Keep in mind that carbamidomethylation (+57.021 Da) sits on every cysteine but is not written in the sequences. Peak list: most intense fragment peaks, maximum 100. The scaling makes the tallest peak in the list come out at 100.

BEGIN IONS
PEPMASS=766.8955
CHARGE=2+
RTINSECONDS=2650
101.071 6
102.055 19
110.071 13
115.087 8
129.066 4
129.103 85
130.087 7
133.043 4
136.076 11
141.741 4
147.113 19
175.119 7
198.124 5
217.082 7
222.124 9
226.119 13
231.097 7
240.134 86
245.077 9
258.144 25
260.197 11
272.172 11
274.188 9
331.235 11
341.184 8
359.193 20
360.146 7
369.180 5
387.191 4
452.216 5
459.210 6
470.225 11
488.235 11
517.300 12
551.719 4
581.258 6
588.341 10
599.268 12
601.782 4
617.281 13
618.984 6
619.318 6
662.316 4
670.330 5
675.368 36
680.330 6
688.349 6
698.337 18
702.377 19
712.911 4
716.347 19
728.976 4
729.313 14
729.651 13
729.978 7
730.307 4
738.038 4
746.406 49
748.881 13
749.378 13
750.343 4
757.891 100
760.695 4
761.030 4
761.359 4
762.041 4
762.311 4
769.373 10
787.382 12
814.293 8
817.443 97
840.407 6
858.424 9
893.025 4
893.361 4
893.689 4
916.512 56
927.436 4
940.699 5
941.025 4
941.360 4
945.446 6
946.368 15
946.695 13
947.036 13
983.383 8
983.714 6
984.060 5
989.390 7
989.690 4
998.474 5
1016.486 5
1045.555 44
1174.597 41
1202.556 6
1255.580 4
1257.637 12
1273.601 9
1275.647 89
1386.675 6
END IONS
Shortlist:
1) EKTEEVAASAGEALK | 0.99
PTMs: none
Formula: C64H109N17O26
Theoretical neutral mass: 1531.7730 Da
Mass error: +2.3 ppm
Cleavages seen: 13 of 14
Order not shown by the fragments: G11-E12
Ions assigned:
147.113 y1
260.197 y2
331.235 y3
517.300 y5
588.341 y6
675.368 y7
746.406 y8
817.443 y9
916.512 y10
1045.555 y11
1174.597 y12
1275.647 y13
702.377 y14++
258.144 b2
359.193 b3
488.235 b4
617.281 b5
716.347 b6
787.382 b7
858.424 b8
945.446 b9
1016.486 b10
1202.556 b12
601.782 b12++
1273.601 b13
1386.675 b14
129.103 y1-H2O
130.087 y1-NH3
1257.637 y13-H2O
240.134 b2-H2O
341.184 b3-H2O
470.225 b4-H2O
599.268 b5-H2O
698.337 b6-H2O
769.373 b7-H2O
840.407 b8-H2O
927.436 b9-H2O
998.474 b10-H2O
1255.580 b13-H2O
102.055 a1
688.349 a6
757.891 p-H2O++
101.071 int. AG-CO
129.066 int. AG
231.097 int. TE
459.210 int. TEEV

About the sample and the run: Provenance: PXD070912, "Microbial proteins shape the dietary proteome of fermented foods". Sample details: material: tempeh; extract: SDS lysate, S-Trap tryptic peptides. Digestion enzyme: trypsin. Acquisition: HCD on Orbitrap Exploris 480.